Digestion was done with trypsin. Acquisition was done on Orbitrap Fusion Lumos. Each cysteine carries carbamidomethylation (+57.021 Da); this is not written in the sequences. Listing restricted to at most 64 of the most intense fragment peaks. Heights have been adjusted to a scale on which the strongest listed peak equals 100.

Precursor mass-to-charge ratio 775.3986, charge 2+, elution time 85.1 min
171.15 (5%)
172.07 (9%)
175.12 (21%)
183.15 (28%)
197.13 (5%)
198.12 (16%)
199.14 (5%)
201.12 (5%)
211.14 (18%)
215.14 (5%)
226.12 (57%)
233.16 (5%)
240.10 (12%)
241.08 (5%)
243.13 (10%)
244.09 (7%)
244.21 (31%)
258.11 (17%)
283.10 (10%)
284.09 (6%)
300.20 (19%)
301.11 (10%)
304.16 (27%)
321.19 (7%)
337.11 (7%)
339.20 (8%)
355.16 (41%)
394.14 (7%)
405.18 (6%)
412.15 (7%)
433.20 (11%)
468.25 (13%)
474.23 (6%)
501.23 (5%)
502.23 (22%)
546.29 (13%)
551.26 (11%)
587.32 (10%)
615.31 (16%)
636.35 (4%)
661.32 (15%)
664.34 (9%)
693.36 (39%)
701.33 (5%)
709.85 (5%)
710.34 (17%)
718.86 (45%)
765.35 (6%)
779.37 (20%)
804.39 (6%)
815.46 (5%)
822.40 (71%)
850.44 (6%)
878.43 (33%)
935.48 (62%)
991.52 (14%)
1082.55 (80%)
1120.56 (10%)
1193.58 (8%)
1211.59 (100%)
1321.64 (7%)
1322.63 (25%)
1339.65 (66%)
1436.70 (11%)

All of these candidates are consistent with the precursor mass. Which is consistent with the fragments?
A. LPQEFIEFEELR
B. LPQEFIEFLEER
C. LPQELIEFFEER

Answer: B

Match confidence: firm
Fragment assignments: y1 = 175.12 | y2 = 304.16 | y3 = 433.20 | y4 = 546.29 | y5 = 693.36 | y6 = 822.40 | y7 = 935.48 | y8 = 1082.55 | y9 = 1211.59 | y10 = 1339.65 | y11 = 1436.70 | y11²⁺ = 718.86 | b2 = 211.14 | b3 = 339.20 | b4 = 468.25 | b5 = 615.31 | y6-H2O = 804.39 | y9-H2O = 1193.58 | y10-H2O = 1321.64 | y10-NH3 = 1322.63 | y10-H2O²⁺ = 661.32 | y11-H2O²⁺ = 709.85 | y11-NH3²⁺ = 710.34 | b3-H2O = 321.19 | a2 = 183.15 | a5 = 587.32 | int. PQ-CO = 198.12 | int. IE-CO = 215.14 | int. PQ = 226.12 | int. QE-H2O = 240.10 | int. IE = 243.13 | int. QE = 258.11 | int. PQE = 355.16 | int. QEF = 405.18 | int. PQEF = 502.23